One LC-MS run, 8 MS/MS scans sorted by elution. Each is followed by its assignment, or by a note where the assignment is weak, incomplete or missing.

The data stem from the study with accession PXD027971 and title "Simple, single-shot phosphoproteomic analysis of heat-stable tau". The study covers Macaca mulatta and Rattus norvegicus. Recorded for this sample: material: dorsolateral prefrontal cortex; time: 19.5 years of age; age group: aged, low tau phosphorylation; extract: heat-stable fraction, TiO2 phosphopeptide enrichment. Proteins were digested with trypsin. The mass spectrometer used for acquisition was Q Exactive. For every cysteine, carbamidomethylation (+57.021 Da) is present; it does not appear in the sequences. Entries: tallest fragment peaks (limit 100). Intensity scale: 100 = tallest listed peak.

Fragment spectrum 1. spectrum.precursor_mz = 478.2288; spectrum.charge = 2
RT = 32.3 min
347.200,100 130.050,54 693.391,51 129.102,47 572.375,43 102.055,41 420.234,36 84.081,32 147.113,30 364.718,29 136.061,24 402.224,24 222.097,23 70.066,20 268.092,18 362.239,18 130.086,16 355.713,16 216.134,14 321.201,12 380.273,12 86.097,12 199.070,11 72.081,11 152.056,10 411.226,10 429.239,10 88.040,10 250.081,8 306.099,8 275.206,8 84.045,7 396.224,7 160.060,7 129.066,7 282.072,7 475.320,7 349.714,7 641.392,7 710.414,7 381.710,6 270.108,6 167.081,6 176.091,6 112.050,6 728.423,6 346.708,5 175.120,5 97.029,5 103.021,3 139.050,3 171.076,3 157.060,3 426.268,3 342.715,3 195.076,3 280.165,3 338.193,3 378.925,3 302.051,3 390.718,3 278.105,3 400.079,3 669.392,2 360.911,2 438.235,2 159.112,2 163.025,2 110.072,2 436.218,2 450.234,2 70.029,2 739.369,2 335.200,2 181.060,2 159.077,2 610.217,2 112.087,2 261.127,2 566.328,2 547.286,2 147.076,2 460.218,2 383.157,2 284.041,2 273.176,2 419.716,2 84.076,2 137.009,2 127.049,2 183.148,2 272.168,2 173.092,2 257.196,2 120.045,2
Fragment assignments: 147.11 y1; 275.21 y2; 362.24 y3; 475.32 y4; 572.38 y5; 739.37 y6; 130.05 b1; 129.10 y1-H2O; 130.09 y1-NH3; 257.20 y2-H2O; 641.39 y6-H3PO4; 321.20 y6-H3PO4^2+; 728.42 y7-H3PO4; 364.72 y7-H3PO4^2+; 199.07 b2-H2O; 383.16 b4-H3PO4; 102.06 a1; 429.24 precursor-H3PO4^2+; 426.27 PLSK internal; 70.07 imm. P; 84.08 imm. K-NH3; 86.10 imm. L/I
Top hit: [Acetyl]-SSS[Phospho]PLSKK
Probability correct: 0.99
Share of listed intensity explained: 42%
Stretches of unproven order: none

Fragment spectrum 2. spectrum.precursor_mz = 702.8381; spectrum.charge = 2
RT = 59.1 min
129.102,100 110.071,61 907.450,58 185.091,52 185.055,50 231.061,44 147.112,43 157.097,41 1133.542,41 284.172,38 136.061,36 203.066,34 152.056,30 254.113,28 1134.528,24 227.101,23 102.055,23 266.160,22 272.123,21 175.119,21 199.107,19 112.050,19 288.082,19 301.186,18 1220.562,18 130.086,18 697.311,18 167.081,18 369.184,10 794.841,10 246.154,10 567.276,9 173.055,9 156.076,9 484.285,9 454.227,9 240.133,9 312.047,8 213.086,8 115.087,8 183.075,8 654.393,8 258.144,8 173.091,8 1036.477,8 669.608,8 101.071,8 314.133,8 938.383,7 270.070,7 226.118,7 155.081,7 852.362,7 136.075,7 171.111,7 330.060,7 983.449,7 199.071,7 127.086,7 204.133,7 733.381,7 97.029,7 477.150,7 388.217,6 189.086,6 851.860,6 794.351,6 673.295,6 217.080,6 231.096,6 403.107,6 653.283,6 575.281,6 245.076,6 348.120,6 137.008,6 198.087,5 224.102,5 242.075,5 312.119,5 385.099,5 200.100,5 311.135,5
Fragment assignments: 147.11 y1; 204.13 y2; 697.31 y6; 907.45 y8; 454.23 y8^2+; 1133.54 y10; 567.28 y10^2+; 1220.56 y11; 185.09 b2; 272.12 b3; 129.10 y1-H2O; 130.09 y1-NH3; 167.08 b2-H2O; 254.11 b3-H2O; 157.10 a2; 314.13 SPE internal; 575.28 PIYNS internal; 102.06 imm. E; 136.08 imm. Y
Top hit: SPSPEPIYNSEGK
Probability correct: 0.99
Share of listed intensity explained: 39%
Stretches of unproven order: S1-P2, P4-E5, P6-I7, Y8-E11

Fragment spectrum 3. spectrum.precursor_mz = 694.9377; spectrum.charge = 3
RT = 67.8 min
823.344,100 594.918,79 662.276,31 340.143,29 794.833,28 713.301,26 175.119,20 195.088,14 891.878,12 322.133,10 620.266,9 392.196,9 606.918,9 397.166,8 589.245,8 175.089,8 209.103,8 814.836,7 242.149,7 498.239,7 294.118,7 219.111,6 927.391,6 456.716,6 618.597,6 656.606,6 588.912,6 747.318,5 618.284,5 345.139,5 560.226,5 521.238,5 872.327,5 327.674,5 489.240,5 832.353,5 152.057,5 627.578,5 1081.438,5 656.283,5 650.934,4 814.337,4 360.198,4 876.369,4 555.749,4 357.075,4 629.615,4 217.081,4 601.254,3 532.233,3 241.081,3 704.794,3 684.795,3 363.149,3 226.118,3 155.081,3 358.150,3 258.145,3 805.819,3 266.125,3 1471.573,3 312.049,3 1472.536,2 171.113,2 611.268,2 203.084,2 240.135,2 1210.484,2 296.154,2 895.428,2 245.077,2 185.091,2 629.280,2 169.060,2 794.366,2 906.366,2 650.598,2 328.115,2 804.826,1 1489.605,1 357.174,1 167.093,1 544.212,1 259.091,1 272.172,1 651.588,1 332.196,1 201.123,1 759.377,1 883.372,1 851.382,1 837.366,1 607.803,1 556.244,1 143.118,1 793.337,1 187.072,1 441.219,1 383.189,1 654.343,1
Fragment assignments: 175.12 y1; 441.22 y3; 498.24 y4; 654.34 y5; 327.67 y5^2+; 392.20 y6^2+; 456.72 y7^2+; 521.24 y8^2+; 872.33 y14^2+; 627.58 y15^3+; 203.08 b2; 340.14 b3; 397.17 b4; 560.23 b5; 383.19 y6-H2O^2+; 555.75 y9-H3PO4^2+; 620.27 y10-H3PO4^2+; 684.80 y11-H3PO4^2+; 713.30 y12-H3PO4^2+; 794.83 y13-H3PO4^2+; 823.34 y14-H3PO4^2+; 891.88 y15-H3PO4^2+; 927.39 y16-H3PO4^2+; 322.13 b3-H2O; 175.09 a2; 532.23 a5; 662.28 precursor-H3PO4^3+; 167.09 HG-CO internal; 169.06 GE-H2O internal; 187.07 GE internal; 195.09 HG internal; 209.10 AH internal; 241.08 EE-H2O internal; 259.09 EE internal; 266.13 AHG internal; 358.15 HGY internal
Top hit: MAHGYGEES[Phospho]EEERGHER
Probability correct: 0.99
Share of listed intensity explained: 58%
Stretches of unproven order: M1-A2, G6-S9, H15-E16

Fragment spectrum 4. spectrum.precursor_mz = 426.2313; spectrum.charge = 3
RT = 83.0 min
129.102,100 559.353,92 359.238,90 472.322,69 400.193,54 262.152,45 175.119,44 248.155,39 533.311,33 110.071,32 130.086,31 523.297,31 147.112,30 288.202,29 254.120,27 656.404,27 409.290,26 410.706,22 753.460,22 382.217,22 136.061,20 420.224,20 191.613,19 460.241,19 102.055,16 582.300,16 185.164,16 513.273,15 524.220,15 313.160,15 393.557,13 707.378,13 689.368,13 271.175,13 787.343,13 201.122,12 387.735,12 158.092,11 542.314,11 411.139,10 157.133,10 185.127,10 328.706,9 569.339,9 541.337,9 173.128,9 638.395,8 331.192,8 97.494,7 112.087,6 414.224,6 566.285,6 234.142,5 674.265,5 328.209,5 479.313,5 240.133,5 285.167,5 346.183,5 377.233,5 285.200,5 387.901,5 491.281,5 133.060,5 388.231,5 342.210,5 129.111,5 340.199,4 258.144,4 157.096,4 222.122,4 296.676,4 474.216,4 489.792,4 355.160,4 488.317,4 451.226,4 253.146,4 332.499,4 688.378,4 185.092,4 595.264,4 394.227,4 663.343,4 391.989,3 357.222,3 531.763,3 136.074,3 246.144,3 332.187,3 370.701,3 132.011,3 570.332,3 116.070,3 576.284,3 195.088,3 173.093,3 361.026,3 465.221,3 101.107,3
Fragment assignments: 175.12 y1; 288.20 y2; 359.24 y3; 472.32 y4; 559.35 y5; 656.40 y6; 328.71 y6^2+; 753.46 y7; 377.23 y7^2+; 582.30 y10^2+; 201.12 b2; 357.22 b3; 524.22 b4; 158.09 y1-NH3; 271.18 y2-NH3; 342.21 y3-NH3; 541.34 y5-H2O; 638.40 y6-H2O; 489.79 y9-H3PO4^2+; 533.31 y10-H3PO4^2+; 340.20 b3-NH3; 523.30 b5-H3PO4; 262.15 b5-H3PO4^2+; 707.38 b7-H3PO4; 787.34 b7-H2O; 173.13 a2; 420.22 precursor-H2O^3+; 157.10 PS-CO internal; 157.13 LA-CO internal; 185.09 PS internal; 185.13 LA internal; 411.14 SRS[Phospho] internal; 112.09 imm. R-NH3
Top hit: LSRS[Phospho]PPSLALR
Probability correct: 0.99
Share of listed intensity explained: 48%
Source protein: Rho guanine nucleotide exchange factor 11 (ARHGEF11, G7ME17)
Taxon: Macaca mulatta
Stretches of unproven order: none

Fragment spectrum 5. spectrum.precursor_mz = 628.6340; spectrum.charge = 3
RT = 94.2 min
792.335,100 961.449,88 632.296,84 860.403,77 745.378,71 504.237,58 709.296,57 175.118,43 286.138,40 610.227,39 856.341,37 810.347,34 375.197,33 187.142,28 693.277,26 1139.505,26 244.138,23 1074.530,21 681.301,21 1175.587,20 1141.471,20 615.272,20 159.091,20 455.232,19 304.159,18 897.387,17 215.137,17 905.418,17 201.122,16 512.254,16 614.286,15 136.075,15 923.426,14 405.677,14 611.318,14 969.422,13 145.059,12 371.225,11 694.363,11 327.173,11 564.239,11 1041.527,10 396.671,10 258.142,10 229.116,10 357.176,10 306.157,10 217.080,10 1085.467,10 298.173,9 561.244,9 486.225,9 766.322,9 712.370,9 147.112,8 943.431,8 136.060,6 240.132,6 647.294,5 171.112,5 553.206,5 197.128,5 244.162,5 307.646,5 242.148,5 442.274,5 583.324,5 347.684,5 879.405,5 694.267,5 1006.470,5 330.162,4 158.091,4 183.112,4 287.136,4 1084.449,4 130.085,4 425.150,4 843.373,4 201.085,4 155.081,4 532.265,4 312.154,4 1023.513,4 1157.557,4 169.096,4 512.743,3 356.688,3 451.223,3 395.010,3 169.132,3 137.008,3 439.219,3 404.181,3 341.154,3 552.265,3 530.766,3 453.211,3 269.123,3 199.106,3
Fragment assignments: 175.12 y1; 304.16 y2; 375.20 y3; 504.24 y4; 632.30 y5; 745.38 y6; 860.40 y7; 961.45 y8; 1074.53 y9; 1175.59 y10; 244.14 b2; 425.15 b3; 553.21 b4; 610.23 b5; 709.30 b6; 810.35 b7; 405.68 b7^2+; 923.43 b8; 512.74 b9^2+; 1139.51 b10; 158.09 y1-NH3; 287.14 y2-NH3; 486.23 y4-H2O; 614.29 y5-H2O; 615.27 y5-NH3; 307.65 y5-H2O^2+; 843.37 y7-NH3; 943.43 y8-H2O; 1157.56 y10-H2O; 327.17 b3-H3PO4; 455.23 b4-H3PO4; 512.25 b5-H3PO4; 611.32 b6-H3PO4; 712.37 b7-H3PO4; 792.34 b7-H2O; 356.69 b7-H3PO4^2+; 396.67 b7-H2O^2+; 905.42 b8-H2O; 453.21 b8-H2O^2+; 1006.47 b9-H2O; 1041.53 b10-H3PO4; 561.24 b10-H2O^2+; 681.30 a6; 183.11 VT-H2O internal; 187.14 TL-CO internal; 197.13 TL-H2O internal; 201.09 EA internal; 201.12 VT internal; 215.14 TL internal; 217.08 TD internal; 229.12 DL internal; 240.13 GVT-H2O internal; 242.15 LQ internal; 258.14 GVT internal; 312.15 LTD-H2O internal; 330.16 LTD internal; 357.18 DLQ internal; 371.23 GVTL internal
Top hit: RST[Phospho]QGVTLTDLQEAER
Probability correct: 0.65
Competing matches: RS[Phospho]TQGVTLTDLQEAER, 0.35

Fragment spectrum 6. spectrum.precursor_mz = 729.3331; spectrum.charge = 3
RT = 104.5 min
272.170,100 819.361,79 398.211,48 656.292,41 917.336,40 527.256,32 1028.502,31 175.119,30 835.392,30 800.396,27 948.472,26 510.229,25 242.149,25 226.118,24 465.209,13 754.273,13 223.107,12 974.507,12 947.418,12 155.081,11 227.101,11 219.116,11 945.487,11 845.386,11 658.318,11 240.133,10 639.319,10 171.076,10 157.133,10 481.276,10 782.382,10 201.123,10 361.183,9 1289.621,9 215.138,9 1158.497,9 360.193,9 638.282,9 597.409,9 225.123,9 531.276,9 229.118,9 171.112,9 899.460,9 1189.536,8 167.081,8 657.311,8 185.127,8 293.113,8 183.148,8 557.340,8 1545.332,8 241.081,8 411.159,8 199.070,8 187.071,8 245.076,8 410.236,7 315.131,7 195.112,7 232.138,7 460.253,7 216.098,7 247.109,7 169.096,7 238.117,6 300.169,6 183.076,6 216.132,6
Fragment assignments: 175.12 y1; 272.17 y2; 754.27 y6; 917.34 y7; 185.13 b2; 242.15 b3; 410.24 b5; 481.28 b6; 800.40 b9; 899.46 b10; 1028.50 b11; 398.21 y4-H3PO4; 527.26 y5-H3PO4; 656.29 y6-H3PO4; 819.36 y7-H3PO4; 947.42 y8-H3PO4; 1189.54 y10-H3PO4; 782.38 b9-H2O; 157.13 a2; 155.08 GP internal; 169.10 PA internal; 171.11 LG internal; 187.07 EG internal; 201.12 VE-CO internal; 226.12 GPA internal; 229.12 VE internal; 240.13 PAA internal; 293.11 YE internal
Top hit: ALGPAATM[Oxidation]AVELQYEEGS[Phospho]PR
Probability correct: 0.99
Share of listed intensity explained: 60%
Stretches of unproven order: A1-L2, P4-A5, T7-A9, L12-Q13, E15-S18

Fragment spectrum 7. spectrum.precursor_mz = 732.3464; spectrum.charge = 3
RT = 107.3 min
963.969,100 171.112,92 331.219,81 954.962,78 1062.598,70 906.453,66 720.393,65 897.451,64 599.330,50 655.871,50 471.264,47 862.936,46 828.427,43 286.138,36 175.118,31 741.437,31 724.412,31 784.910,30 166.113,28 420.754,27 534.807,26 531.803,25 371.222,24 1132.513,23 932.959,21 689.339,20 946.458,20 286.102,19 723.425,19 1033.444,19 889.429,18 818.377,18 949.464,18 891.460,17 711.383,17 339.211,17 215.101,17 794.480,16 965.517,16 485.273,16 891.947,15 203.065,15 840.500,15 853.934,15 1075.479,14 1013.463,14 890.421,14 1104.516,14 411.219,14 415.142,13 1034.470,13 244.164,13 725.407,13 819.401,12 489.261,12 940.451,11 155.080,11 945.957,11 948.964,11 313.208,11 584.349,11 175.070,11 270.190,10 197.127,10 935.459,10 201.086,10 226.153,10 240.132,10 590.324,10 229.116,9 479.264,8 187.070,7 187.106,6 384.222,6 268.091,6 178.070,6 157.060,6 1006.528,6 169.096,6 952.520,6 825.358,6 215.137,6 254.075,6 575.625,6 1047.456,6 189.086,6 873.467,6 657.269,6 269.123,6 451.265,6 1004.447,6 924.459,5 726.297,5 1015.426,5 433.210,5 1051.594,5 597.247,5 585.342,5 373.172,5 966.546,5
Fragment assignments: 175.12 y1; 331.22 y2; 166.11 y2^2+; 741.44 y6; 371.22 y6^2+; 840.50 y7; 420.75 y7^2+; 485.27 y8^2+; 534.81 y9^2+; 599.33 y10^2+; 655.87 y11^2+; 720.39 y12^2+; 784.91 y13^2+; 828.43 y14^2+; 171.11 b2; 286.14 b3; 373.17 b4; 313.21 y2-H2O; 723.43 y6-H2O; 724.41 y6-NH3; 952.52 y8-NH3; 1051.59 y9-NH3; 590.32 y10-H2O^2+; 711.38 y12-H2O^2+; 862.94 y15-H3PO4^2+; 906.45 y16-H3PO4^2+; 963.97 y17-H3PO4^2+; 1004.45 y17-NH3^2+; 175.07 DS-CO internal; 187.11 VD-CO internal; 197.13 VP internal; 203.07 DS internal; 215.10 VD internal; 229.12 EV internal; 411.22 PVVD internal
Top hit: AVDSS[Phospho]SEEIEVEVPVVDRR
Probability correct: 0.95
Share of listed intensity explained: 53%
Stretches of unproven order: A1-V2, P14-D17

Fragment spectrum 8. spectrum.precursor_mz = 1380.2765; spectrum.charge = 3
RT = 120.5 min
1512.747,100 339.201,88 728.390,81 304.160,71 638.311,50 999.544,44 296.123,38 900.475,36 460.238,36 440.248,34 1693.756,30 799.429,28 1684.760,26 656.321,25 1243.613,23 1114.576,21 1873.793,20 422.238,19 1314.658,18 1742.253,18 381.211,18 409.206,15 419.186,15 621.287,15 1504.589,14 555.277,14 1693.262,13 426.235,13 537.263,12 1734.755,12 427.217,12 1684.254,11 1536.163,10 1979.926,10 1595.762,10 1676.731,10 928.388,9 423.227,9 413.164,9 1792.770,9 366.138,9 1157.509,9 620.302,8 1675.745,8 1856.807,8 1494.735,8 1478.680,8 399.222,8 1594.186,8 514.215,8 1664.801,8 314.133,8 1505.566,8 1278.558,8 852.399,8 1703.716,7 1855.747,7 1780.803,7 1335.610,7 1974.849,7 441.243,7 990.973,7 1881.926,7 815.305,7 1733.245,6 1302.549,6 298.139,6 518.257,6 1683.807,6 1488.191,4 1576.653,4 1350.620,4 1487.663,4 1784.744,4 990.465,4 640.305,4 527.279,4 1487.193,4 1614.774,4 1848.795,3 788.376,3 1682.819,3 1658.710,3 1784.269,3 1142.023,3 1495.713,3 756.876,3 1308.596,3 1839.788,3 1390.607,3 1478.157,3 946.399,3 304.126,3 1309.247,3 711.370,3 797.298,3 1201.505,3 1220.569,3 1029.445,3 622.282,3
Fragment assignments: 304.16 y2; 419.19 y3; 518.26 y4; 728.39 y6; 799.43 y7; 900.48 y8; 999.54 y9; 1114.58 y10; 1243.61 y11; 1314.66 y12; 1512.75 y14; 756.88 y14^2+; 1693.76 y15; 1780.80 y16; 1979.93 y18; 990.47 y18^2+; 1142.02 y21^2+; 1278.56 y24^2+; 1536.16 y29^2+; 1742.25 y33^2+; 1792.77 y34^2+; 314.13 b3; 427.22 b4; 555.28 b5; 656.32 b6; 1856.81 b18; 711.37 y6-NH3; 1494.74 y14-H2O; 1495.71 y14-NH3; 1675.75 y15-H2O; 1676.73 y15-NH3; 1682.82 y16-H3PO4; 1881.93 y18-H3PO4; 1390.61 y26-H2O^2+; 1487.19 y29-H3PO4^2+; 1693.26 y33-H3PO4^2+; 1733.25 y33-H2O^2+; 1784.27 y34-NH3^2+; 296.12 b3-H2O; 409.21 b4-H2O; 537.26 b5-H2O; 638.31 b6-H2O; 1839.79 b18-NH3; 399.22 a4; 527.28 a5; 298.14 PAE internal; 339.20 PLQ internal; 413.16 PAED internal; 426.24 SPLQ internal; 440.25 PLQT internal; 514.22 PTAED internal; 990.97 y18^2+ isotope
Top hit: ESPLQTPAEDGSEELGSETSDAKST[Phospho]PTAEDVTAPLVDER
Probability correct: 0.80
Competing matches: ESPLQTPAEDGSEELGSETSDAKS[Phospho]TPTAEDVTAPLVDER, 0.05